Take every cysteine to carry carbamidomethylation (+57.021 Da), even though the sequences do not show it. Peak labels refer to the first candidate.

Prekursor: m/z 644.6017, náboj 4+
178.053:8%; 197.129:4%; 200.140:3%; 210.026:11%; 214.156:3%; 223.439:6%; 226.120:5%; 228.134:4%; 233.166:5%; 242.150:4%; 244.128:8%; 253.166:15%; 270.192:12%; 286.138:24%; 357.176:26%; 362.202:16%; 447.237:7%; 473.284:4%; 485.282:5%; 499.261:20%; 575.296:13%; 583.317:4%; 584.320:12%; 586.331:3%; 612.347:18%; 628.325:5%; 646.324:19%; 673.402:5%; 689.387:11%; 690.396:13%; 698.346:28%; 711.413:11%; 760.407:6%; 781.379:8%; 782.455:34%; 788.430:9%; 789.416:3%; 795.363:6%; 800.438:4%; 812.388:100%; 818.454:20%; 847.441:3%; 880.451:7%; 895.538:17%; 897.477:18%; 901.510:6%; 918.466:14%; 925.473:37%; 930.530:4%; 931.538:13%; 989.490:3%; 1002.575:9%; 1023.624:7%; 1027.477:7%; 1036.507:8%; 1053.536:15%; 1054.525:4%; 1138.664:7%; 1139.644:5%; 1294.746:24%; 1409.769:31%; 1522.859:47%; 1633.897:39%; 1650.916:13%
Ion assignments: 812.388 [b7] | 1522.859 [y15] | 1633.897 [y16-NH3] | 925.473 [b8] | 782.455 [y8] | 1409.769 [y14] | 698.346 [b6] | 357.176 [int QLD] | 1294.746 [y13] | 286.138 [int LDG] | 499.261 [y5] | 897.477 [b16^2] | 612.347 [y6] | 895.538 [y9] | 362.202 [y4] | 1053.536 [b9] | 253.166 [b2-NH3] | 1650.916 [y16] | 575.296 [b10-NH3^2] | 270.192 [b2] | 711.413 [y7] | 1036.507 [b9-NH3] | 244.128 [int DK] | 1138.664 [y11] | 1023.624 [y10] | 795.363 [b7-NH3] | 228.134 [int NL] | 242.150 [int LQ] | 583.317 [b5] | 930.530 [y18-H2O^2] | 214.156 [int LQ-CO] | 200.140 [int NL-CO]
Suggested sequence: LRPSEDNLQLDGVDKIAVLHGGTK
How sure: firm, 99%
Close rivals: none
Formula: C111H187N33O37
Cleavages seen: 16 of 23
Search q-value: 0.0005
Organism: Saccharomyces cerevisiae
Order not fixed by the main ion series: L1-R2, P3-E5, G12-V13, G21-K24

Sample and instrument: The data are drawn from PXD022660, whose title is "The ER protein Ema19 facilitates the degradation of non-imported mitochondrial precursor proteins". Species in the dataset: Chlamydomonas reinhardtii and Saccharomyces cerevisiae. The sample: material: cell lysate; medium: full medium with 2% glucose; extract: GFP-Trap co-immunoprecipitation, on-bead tryptic digest. The proteins underwent trypsin digestion. Data were collected on Q Exactive HF. These are deconvoluted peaks, so an ion of higher charge, the precursor included, can appear at its 1+ m/z.